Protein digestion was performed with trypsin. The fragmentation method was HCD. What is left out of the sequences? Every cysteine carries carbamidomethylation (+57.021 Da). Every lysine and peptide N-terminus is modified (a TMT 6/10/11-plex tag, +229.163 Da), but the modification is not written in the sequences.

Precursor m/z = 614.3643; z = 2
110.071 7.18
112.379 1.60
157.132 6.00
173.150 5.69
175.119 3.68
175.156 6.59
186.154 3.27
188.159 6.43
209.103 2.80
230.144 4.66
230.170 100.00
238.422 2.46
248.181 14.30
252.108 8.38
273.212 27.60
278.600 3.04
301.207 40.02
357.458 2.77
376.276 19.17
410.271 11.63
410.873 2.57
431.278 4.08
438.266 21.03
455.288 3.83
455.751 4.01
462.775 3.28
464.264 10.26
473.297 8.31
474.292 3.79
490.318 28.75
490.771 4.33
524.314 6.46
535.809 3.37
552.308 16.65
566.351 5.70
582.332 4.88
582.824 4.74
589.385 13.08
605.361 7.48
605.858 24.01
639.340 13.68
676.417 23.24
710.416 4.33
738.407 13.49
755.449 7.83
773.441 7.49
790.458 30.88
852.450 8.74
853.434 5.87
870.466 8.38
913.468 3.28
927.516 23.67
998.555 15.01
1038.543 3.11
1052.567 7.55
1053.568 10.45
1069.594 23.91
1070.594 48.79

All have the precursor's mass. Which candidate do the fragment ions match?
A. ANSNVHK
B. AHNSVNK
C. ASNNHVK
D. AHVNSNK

(B)

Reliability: confident, 99%
Matched peaks: 376.276 [y1], 490.318 [y2], 589.385 [y3], 676.417 [y4], 790.458 [y5], 927.516 [y6], 464.264 [y6²⁺], 301.207 [b1], 438.266 [b2], 552.308 [b3], 639.340 [b4], 738.407 [b5], 852.450 [b6], 773.441 [y5-NH3], 455.751 [y6-NH3²⁺], 273.212 [a1], 410.271 [a2], 524.314 [a3], 710.416 [a5], 605.361 [prec-H2O²⁺], 252.108 [int. HN], 110.071 [immonium H], 230.170 [cleaved tag]